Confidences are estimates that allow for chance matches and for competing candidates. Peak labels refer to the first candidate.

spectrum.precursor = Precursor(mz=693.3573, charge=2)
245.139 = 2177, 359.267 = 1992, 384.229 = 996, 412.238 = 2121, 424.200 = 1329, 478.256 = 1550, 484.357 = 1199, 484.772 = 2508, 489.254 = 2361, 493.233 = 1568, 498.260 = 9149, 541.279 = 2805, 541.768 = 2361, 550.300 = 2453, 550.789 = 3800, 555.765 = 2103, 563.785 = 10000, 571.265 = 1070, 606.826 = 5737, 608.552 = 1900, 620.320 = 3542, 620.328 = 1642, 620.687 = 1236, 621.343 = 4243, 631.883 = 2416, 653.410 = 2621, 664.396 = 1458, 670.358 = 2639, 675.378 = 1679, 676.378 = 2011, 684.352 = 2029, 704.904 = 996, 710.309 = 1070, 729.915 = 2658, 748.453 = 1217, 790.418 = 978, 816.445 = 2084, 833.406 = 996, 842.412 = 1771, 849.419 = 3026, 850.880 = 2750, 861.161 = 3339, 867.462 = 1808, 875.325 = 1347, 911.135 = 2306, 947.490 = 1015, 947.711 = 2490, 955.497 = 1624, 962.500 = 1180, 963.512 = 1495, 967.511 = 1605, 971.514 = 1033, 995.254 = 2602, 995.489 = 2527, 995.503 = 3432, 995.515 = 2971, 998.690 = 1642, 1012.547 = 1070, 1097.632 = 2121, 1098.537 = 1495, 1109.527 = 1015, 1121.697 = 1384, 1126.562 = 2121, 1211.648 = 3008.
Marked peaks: 849.419 is y7 | 962.500 is y8 | 606.826 is y10²⁺ | 424.200 is b3 | 867.462 is b7 | 995.515 is b8 | 498.260 is b8²⁺ | 1126.562 is b9 | 563.785 is b9²⁺ | 620.320 is b10²⁺ | 541.279 is y9-H2O²⁺ | 541.768 is y9-NH3²⁺ | 675.378 is b5-H2O | 489.254 is b8-H2O²⁺ | 1109.527 is b9-NH3 | 967.511 is a8 | 684.352 is precursor-H2O²⁺
Proposed sequence: [+42.0106]-MLHLRSSQMLQ (0.99)
Mods: acetylation on the N-terminus; Elemental formula: C58H100N18O17S2; Monoisotopic mass: 1384.6955 Da; Precursor mass error: +3.3 ppm; Cleavages seen: 7 of 10; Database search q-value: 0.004; From protein: Glycine N-acyltransferase-like protein (Gm4952, Q5FW57); Taxon: Mus musculus

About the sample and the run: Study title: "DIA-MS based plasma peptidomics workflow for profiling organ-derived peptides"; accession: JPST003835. Organism of origin: Mus musculus. Conditions of this sample: material: liver; extract: endogenous peptide extract. Take into account that no protease digestion was applied to these peptides. Instrument: timsTOF HT.